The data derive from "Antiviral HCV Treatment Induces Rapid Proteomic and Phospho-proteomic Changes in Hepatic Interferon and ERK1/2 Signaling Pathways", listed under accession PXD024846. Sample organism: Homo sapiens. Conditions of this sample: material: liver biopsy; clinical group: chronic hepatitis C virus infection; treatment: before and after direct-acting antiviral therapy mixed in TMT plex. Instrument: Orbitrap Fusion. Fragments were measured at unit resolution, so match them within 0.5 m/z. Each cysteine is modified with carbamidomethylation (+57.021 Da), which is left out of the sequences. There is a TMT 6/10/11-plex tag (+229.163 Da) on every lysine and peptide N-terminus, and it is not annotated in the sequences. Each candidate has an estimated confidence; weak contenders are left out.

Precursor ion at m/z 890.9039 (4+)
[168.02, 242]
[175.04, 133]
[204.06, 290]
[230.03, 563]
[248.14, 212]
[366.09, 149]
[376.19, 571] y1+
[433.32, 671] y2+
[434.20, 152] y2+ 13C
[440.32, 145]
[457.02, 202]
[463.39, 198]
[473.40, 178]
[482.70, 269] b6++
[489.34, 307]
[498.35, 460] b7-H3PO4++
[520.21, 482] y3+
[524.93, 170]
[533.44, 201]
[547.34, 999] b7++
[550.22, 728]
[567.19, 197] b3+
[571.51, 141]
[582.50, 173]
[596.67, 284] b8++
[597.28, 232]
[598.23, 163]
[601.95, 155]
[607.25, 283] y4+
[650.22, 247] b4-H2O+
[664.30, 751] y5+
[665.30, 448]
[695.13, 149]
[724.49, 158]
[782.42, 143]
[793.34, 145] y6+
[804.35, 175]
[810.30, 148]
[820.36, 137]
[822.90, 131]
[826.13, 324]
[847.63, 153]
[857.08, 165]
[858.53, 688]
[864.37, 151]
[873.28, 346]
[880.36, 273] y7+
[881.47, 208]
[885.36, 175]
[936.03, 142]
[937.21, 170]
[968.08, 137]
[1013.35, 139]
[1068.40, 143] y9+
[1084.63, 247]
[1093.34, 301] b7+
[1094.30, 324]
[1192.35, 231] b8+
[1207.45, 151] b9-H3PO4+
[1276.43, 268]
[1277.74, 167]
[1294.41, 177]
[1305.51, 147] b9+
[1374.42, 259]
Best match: HEATS[Phospho]EEVLSPPSDSGGPDGSFTSSEGSSGK
Probability correct: 70%
Not ruled out: HEAT[Phospho]SEEVLSPPSDSGGPDGSFTSSEGSSGK, 25%
Too few site-determining ions to place the modification firmly.
Protein's organism: Homo sapiens; Measured neutral mass: 3559.586 Da